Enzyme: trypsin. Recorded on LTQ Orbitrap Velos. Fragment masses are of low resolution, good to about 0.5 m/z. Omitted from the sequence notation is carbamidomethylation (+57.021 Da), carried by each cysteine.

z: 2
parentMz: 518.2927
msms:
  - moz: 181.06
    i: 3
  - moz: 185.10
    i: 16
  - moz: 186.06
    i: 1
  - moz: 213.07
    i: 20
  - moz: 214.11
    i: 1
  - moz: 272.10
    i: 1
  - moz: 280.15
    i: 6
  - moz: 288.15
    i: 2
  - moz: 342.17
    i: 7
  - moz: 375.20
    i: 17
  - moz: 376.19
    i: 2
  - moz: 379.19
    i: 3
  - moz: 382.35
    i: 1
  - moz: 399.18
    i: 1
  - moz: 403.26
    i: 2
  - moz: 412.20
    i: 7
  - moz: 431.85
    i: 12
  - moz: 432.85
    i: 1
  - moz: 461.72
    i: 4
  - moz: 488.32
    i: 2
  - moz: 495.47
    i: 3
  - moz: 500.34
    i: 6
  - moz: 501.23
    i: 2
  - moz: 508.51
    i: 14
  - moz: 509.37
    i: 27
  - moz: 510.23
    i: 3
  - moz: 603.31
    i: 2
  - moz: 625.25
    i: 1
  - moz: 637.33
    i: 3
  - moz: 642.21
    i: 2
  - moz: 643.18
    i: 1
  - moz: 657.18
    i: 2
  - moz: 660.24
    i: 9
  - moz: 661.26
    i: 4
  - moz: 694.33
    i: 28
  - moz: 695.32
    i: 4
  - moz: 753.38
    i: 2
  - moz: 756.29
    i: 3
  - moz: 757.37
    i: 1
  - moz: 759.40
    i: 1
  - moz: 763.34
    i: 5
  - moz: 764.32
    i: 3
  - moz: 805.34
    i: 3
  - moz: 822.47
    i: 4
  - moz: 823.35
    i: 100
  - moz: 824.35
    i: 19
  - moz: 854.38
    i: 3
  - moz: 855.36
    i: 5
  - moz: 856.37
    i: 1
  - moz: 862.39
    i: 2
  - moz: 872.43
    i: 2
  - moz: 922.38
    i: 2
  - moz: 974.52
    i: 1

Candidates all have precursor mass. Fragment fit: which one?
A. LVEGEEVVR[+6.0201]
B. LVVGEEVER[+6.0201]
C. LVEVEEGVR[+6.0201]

A, namely LVEGEEVVR[+6.0201].

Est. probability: 99%
Peak annotations:
y(1)	181.06
a(2)	185.10
b(2)	213.07
y(2)	280.15
b(3)	342.17
y(3)	379.19
b(4)	399.18
y(7)++	412.20
y(8)++	461.72
precursor-H2O++	509.37
y(5)	637.33
b(6)	657.18
y(6)	694.33
y(6) isotope	695.32
b(7)	756.29
b(7) isotope	757.37
y(7)-H2O	805.34
y(7)	823.35
y(7) isotope	824.35
b(8)	855.36
b(8) isotope	856.37
y(8)	922.38